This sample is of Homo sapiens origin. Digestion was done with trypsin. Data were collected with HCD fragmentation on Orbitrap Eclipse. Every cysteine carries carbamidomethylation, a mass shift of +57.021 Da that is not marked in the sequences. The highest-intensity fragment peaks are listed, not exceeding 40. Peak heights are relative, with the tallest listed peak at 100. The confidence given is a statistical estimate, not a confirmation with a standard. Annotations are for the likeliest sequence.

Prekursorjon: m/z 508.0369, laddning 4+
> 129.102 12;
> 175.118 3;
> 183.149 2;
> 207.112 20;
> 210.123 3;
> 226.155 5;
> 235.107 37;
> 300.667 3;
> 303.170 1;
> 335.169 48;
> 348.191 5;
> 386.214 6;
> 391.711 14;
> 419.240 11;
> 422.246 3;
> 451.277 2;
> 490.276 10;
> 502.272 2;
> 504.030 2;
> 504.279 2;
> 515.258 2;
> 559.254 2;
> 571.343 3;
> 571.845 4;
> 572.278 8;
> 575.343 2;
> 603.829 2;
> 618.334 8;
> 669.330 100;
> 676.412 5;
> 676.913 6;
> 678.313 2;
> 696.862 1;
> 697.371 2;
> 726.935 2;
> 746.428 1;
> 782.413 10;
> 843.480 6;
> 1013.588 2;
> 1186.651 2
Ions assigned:
y1 175.118
y3 419.240
y3²⁺ 210.123
y4 490.276
y5 618.334
y6 746.428
y7 843.480
y7²⁺ 422.246
y9 1013.588
y10²⁺ 571.343
y12²⁺ 676.412
y12³⁺ 451.277
y13²⁺ 726.935
b6 678.313
b11 1186.651
b5-H2O 559.254
y10²⁺ iso1 571.845
y12²⁺ iso1 676.913
Peptide call: KMDTTTPLKGIPKQAPFR (99%)
Molecular formula: C91H153N25O25S; Theoretical neutral mass: 2028.1190 Da; Precursor mass error: -0.3 ppm; Order not shown by the fragments: K1-T5, P7-L8, G10-I11, P16-F17
Another precursor seems to contribute: SFLPGEGPGR (2+), giving b2 235.107, b3 348.191, y4 386.214, y5 515.258, y6 572.278, y7 669.330, y8 782.413